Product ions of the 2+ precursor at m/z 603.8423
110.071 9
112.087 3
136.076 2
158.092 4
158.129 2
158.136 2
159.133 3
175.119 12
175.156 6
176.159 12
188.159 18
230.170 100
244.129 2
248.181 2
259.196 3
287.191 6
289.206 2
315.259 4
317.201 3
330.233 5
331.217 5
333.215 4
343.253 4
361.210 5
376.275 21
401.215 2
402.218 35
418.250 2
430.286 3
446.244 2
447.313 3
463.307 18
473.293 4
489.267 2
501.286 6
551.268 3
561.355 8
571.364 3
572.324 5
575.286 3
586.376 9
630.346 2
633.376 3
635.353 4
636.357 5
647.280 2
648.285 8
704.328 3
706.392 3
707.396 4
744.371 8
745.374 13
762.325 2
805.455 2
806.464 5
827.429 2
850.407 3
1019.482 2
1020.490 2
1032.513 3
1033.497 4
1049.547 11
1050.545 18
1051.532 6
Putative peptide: [TMT6plex]-GN[Deamidated]VAGDSK[TMT6plex]
ID confidence: 0.99
Other possibilities: none found
Chemical formula: C45[13C]8H89N11[15N]2O18 | Calculated monoisotopic mass: 1205.6658 Da | Intensity explained: 47% | Bond coverage: 6 of 7 | Residues the ladder does not order: G5-D6
Peak identities: 230.17 is tag ion, 259.20 is a(1), 287.19 is b(1), 376.28 is y(1), 402.22 is b(2), 463.31 is y(2), 473.29 is a(3), 501.29 is b(3), 572.32 is b(4), 635.35 is y(4), 706.39 is y(5), 744.37 is b(6), 805.46 is y(6)

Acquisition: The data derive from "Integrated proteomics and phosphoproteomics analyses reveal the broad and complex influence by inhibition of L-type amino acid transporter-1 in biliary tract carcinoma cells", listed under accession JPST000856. Organism: Homo sapiens. Sample details: strain: KKU-213; material: biliary tract cancer cells; extract: whole proteome. Proteolysis was carried out with trypsin. The measurements were made on Q Exactive.